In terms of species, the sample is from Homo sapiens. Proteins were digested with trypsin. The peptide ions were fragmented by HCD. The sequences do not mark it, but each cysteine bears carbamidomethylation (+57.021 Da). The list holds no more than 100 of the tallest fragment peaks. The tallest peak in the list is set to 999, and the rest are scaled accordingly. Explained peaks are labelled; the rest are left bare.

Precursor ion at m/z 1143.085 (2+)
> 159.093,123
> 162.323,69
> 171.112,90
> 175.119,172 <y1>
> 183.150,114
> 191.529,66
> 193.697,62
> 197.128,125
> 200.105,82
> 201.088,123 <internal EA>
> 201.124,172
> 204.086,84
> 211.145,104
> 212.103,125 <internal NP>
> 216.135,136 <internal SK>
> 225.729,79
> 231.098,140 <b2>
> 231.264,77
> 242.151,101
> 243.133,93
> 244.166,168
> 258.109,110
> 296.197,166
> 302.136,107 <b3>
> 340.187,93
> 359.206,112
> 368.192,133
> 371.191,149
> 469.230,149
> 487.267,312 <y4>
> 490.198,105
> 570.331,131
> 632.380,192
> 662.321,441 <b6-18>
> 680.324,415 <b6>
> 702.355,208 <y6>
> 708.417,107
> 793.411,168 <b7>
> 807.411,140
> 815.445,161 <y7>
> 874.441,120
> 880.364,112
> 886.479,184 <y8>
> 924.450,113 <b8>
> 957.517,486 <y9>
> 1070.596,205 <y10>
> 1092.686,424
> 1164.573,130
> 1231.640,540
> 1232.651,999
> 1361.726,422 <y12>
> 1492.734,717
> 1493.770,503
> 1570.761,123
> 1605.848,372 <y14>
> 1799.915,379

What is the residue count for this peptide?
20 residues in total.

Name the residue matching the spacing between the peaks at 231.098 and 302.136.
The residue mass of alanine (A) is 71.037, which matches the gap of 71.038.

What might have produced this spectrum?
TEASKYIMQYIAAITNPSQR (prob. 0.99)

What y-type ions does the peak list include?
y1, y4, y6, y7, y8, y9, y10, y12 and y14.

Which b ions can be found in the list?
b2, b3, b6, b7 and b8.